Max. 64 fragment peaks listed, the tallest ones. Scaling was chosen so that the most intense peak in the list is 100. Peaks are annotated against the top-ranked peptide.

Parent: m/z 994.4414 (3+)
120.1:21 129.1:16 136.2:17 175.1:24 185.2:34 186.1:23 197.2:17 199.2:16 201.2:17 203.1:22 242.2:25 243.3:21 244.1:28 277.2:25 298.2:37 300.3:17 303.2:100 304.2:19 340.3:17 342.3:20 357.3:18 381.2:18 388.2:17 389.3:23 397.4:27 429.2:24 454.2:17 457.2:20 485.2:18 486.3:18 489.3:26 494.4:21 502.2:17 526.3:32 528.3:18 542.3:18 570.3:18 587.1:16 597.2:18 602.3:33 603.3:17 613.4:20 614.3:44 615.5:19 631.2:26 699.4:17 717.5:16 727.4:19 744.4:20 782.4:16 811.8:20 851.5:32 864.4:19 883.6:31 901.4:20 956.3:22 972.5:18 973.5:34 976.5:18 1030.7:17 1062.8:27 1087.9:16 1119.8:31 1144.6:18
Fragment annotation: 175.1 [y(1) +R] | 303.2 [y(2) +Q] | 489.3 [y(4) +AD] | 602.3 [y(5) +I] | 717.5 [y(6) +D] | 864.4 [y(7) +M[Oxidation]] | 883.6 [y(15)^2] | 1062.8 [y(18)^2 +DED] | 1119.8 [y(19)^2 +I] | 956.3 [y(25)^3] | 203.1 [b(2) +DS] | 388.2 [b(4) +GQ] | 502.2 [b(5) +N] | 631.2 [b(6) +E] | 744.4 [b(7) +L] | 699.4 [y(6)-H2O] | 185.2 [b(2)-H2O] | 242.2 [b(3)-H2O] | 485.2 [b(5)-NH3] | 614.3 [b(6)-NH3] | 727.4 [b(7)-NH3] | 851.5 [b(15)-H2O^2] | 972.5 [b(9) or b(17)-H2O^2] | 603.3 [y(5) isotope]
Best match: DSGQNELIDEDTRDMLEGVM[Oxidation]DIADQR
Confidence in the match: 0.90
Also possible: DSGQNELIDEDTRDM[Oxidation]LEGVMDIADQR (0.10)
Modified residues: oxidation on M20
Molecular formula: C118H193N35O51S2
Monoisotopic mass: 2980.3026 Da
Share of listed intensity explained: 44%
Cleavages seen: 14 of 25

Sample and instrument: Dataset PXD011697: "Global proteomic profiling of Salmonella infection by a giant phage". The material is from Salmonella phage SPN3US. Conditions of this sample: material: cells; medium: M9CA medium with glucose. Peptides were generated by digestion with trypsin. Measurements were performed with Orbitrap Fusion Lumos as the instrument. MS2 resolution: low (0.5 m/z tolerance).